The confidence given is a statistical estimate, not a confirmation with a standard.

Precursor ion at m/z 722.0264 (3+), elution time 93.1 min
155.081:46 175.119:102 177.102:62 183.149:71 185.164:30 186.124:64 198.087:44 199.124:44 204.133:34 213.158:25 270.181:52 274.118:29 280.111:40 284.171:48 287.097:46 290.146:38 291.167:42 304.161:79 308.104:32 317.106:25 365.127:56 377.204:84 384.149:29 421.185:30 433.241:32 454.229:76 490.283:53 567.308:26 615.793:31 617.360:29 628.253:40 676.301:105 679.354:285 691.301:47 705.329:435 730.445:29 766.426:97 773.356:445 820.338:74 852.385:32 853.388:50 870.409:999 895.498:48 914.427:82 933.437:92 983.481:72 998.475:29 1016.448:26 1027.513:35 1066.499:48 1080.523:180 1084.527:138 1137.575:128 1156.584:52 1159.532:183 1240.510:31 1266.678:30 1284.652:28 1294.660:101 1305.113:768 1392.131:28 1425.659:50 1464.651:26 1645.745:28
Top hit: GKTPVDSNDLGPLPPGWEER
Estimated confidence: high, 99%
Competing matches: none
Mods: none
Molecular formula: C95H146N26O32
Mass error: -1.1 ppm
Bond coverage: 10 of 19
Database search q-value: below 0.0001
Measured neutral mass: 2163.057 Da
Assignments:
175.119 → y1
304.161 → y2
676.301 → y5
773.356 → y6
870.409 → y7
983.481 → y8
1137.575 → y10
186.124 → b2
914.427 → b9
1027.513 → b10
1084.527 → b11
1294.660 → b13
853.388 → y7-17
628.253 → int PVDSND

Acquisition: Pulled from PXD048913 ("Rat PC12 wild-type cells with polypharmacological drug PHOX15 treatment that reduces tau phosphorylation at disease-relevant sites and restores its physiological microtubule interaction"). Sample organism: Rattus norvegicus. The peptides result from digestion with trypsin. Instrument of acquisition: Q Exactive.